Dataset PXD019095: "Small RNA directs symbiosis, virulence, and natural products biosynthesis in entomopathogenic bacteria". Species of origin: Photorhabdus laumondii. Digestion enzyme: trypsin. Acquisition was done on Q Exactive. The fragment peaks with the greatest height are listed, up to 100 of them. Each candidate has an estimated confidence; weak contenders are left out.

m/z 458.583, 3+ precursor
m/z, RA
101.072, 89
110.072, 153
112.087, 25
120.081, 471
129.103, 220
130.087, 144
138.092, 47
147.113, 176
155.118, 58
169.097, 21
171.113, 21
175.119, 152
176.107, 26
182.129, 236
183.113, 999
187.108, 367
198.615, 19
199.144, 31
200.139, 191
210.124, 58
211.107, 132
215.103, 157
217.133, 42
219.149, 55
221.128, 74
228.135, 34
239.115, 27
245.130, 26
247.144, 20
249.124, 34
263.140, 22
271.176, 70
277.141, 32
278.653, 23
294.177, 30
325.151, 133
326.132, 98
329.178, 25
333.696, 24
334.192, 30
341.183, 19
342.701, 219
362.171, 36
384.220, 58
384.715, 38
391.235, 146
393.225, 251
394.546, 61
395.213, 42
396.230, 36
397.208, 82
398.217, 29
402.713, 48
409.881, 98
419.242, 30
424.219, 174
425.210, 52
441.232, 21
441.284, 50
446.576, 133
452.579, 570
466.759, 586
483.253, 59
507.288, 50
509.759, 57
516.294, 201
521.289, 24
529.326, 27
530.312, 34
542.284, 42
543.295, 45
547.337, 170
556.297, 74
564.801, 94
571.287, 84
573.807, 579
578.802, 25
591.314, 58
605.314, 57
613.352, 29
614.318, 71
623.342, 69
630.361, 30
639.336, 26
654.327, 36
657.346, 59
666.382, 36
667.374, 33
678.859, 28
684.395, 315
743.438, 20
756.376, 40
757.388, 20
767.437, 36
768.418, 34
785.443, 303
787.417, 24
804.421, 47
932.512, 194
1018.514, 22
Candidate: QVDVFTHRPFK
ID confidence: 0.99
Modified residues: none
Formula: C64H96N18O16
Monoisotopic mass: 1372.7252 Da
Backbone bonds with an ion: 9 of 10
Source protein: PhzF family phenazine biosynthesis isomerase (GPY51_20220, A0A6L9JP26)
Location: 8-18
Species: Photorhabdus laumondii
Measured neutral mass: 1372.727 Da
Fragment matches: a1 at 101.07, imm. H at 110.07, imm. R-17 at 112.09, imm. F at 120.08, y1-18 at 129.10, y1-17 at 130.09, y1 at 147.11, int. VD-28 at 187.11, a2 at 200.14, b2-18 at 210.12, b2-17 at 211.11, int. VD at 215.10, int. PF-28 at 217.13, int. VF-28 at 219.15, int. FT-28 at 221.13, b2 at 228.14, int. TH at 239.12, int. PF at 245.13, int. VF at 247.14, int. FT at 249.12, b3-18 at 325.15, b3-17 at 326.13, y5^2 at 342.70, int. DVF at 362.17, y6-18^2 at 384.22, y6-17^2 at 384.72, y3 at 391.24, y6^2 at 393.23, int. THR at 395.21, b4-18 at 424.22, parent-18^3 at 452.58, y7^2 at 466.76, b8-18^2 at 483.25, y8-18^2 at 507.29, y8^2 at 516.29, y4-18 at 529.33, y4-17 at 530.31, int. FTHR at 542.28, y4 at 547.34, y9-18^2 at 564.80, b5-18 at 571.29, y9^2 at 573.81, b10-18^2 at 605.31, b10^2 at 614.32, y10^2 at 623.34, y5-17 at 667.37, y5 at 684.40, y6-18 at 767.44, y6-17 at 768.42, y6 at 785.44, y7 at 932.51